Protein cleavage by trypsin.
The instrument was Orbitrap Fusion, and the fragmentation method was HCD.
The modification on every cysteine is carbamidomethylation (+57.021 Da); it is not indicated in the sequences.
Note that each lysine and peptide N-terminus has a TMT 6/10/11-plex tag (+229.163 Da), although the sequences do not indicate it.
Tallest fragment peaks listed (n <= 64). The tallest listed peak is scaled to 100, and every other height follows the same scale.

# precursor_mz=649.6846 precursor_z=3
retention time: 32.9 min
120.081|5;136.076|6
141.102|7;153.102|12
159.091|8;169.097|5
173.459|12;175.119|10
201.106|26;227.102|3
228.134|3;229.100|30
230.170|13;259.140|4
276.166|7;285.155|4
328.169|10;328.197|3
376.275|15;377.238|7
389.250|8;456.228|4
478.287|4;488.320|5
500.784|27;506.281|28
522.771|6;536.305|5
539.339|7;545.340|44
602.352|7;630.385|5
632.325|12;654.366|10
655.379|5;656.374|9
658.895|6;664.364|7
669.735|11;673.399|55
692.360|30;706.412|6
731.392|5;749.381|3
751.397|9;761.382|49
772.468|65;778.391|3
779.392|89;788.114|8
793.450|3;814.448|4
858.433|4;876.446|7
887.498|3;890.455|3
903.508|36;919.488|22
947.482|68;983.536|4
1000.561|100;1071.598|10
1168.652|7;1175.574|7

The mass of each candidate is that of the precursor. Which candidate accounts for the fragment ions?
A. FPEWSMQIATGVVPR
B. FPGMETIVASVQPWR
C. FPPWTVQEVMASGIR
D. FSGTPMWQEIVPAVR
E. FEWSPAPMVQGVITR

The peptide is FEWSPAPMVQGVITR (E). Ion types: b and y; matched: 5 for A, 2 for B, 2 for C, 2 for D and 20 for E.

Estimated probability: 0.99
Matched peaks: y1 175.119 | y2 276.166 | y3 389.250 | y4 488.320 | y5 545.340 | y6 673.399 | y7 772.468 | y8 903.508 | y9 1000.561 | y9^2 500.784 | y10 1071.598 | y10^2 536.305 | y11 1168.652 | b1 377.238 | b2 506.281 | b3 692.360 | b4 779.392 | b5 876.446 | b6 947.482 | b8 1175.574 | y2-NH3 259.140 | y6-NH3 656.374 | y6-H2O^2 328.197 | y9-NH3 983.536 | b4-H2O 761.382 | b5-H2O 858.433 | a2 478.287 | a3 664.364 | a4 751.397 | a6 919.488 | int(PA-CO) 141.102 | int(PA) 169.097 | int(PM-CO) 201.106 | int(VQ) 228.134 | int(PM) 229.100 | int(VQG) 285.155 | int(PMV) 328.169 | int(PMVQ) 456.228 | imm. F 120.081 | imm. W 159.091 | intact tag 230.170